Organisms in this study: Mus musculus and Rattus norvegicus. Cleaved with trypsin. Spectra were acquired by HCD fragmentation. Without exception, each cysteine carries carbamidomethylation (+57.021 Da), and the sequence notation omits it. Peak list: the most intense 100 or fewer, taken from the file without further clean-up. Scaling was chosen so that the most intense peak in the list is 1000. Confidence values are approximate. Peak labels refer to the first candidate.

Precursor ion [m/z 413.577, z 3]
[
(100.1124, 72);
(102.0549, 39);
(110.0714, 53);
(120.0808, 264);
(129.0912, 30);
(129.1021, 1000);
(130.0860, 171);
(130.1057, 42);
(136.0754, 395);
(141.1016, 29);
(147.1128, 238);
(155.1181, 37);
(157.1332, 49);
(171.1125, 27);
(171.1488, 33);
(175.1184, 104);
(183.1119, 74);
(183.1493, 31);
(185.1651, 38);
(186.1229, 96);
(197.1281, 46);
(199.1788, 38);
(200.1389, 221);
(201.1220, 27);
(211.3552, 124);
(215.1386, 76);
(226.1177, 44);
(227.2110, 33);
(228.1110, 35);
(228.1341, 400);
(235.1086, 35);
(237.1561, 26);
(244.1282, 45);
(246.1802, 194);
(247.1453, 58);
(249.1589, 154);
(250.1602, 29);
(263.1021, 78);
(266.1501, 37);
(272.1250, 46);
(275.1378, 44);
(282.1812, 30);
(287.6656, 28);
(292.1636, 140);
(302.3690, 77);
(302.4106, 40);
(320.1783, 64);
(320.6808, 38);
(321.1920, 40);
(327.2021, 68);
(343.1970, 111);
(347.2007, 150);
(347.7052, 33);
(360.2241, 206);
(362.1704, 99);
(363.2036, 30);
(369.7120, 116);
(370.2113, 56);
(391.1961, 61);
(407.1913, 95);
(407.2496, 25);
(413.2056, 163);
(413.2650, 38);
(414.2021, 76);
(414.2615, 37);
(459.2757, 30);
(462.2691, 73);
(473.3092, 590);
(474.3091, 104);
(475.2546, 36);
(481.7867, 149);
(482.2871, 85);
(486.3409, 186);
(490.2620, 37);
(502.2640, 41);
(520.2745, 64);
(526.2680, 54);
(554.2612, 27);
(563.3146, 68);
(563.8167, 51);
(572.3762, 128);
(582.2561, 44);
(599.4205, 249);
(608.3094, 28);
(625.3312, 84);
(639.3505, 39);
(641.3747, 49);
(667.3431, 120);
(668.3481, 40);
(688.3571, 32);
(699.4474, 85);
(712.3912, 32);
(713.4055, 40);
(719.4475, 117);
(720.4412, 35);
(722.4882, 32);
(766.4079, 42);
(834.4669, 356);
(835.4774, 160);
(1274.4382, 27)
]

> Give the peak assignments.
147.1128,y1 +K
246.1802,y2 +V
360.2241,y3 +N
473.3092,y4 +L
237.1561,y4^2+
572.3762,y5 +V
719.4475,y6 +F
834.4669,y7 +D
481.7867,y8^2+ +K
563.3146,y9^2+ +Y
520.2745,b4
667.3431,b5 +F
766.4079,b6 +V
129.1021,y1-H2O
130.0860,y1-NH3
343.1970,y3-NH3
502.2640,b4-H2O
249.1589,a2
639.3505,a5
327.2021,internal VLN
362.1704,internal DFV
391.1961,internal KDF
407.1913,internal YKD
475.2546,internal DFVL
490.2620,internal KDFV
554.2612,internal YKDF
120.0808,imm F
136.0754,imm Y
130.1057,y1-H2O 13C
250.1602,a2 13C
474.3091,y4 13C
482.2871,y8^2+ 13C
563.8167,y9^2+ 13C
668.3481,b5 13C
720.4412,y6 13C
835.4774,y7 13C

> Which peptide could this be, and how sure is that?
LYKDFVLNVK
Confidence: very strong
Runners-up: none close

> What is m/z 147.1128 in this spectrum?
m/z 147.1128 is y1: the last residue (K), charge 1+.

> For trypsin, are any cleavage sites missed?
Yes, 1; the enzyme did not cut after K3.

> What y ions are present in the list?
y1, y2, y3, y4, y5, y6, y7, y8 and y9.